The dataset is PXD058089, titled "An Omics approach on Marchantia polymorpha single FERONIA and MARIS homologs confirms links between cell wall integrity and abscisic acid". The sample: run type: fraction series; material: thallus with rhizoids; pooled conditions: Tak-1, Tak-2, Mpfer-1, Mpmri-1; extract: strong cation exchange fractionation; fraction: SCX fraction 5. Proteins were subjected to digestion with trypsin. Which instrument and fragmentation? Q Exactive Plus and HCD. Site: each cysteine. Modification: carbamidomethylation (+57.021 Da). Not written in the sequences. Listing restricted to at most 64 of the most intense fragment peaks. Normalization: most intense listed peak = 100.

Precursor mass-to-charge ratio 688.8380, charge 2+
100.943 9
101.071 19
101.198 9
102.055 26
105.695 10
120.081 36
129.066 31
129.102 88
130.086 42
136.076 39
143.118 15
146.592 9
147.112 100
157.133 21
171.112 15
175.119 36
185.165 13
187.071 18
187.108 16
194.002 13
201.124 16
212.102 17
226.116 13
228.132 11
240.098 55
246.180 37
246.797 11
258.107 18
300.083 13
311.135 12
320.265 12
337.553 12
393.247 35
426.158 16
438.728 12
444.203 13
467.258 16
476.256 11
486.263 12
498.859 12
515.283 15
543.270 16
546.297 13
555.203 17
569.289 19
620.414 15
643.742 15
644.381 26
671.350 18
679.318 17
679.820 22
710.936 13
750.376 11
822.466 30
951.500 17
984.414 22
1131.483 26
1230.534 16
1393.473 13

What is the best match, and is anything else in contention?
(-17.03)-QQADESDKVFVK
Assignment confidence: 0.99

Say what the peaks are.
101.071 = immonium Q, 102.055 = immonium E, 120.081 = immonium F, 129.102 = y1-H2O, 130.086 = y1-NH3, 147.112 = y1, 187.071 = internal AD, 212.102 = a2, 240.098 = b2, 246.180 = y2, 311.135 = b3, 393.247 = y3, 426.158 = b4, 467.258 = y8-H2O²⁺, 476.256 = y8²⁺, 555.203 = b5, 569.289 = y10²⁺, 620.414 = y5, 679.820 = prec-H2O²⁺, 822.466 = y7, 951.500 = y8, 984.414 = b9, 1131.483 = b10, 1230.534 = b11

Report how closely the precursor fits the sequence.
Expected m/z 688.8383; deviation -0.4 ppm.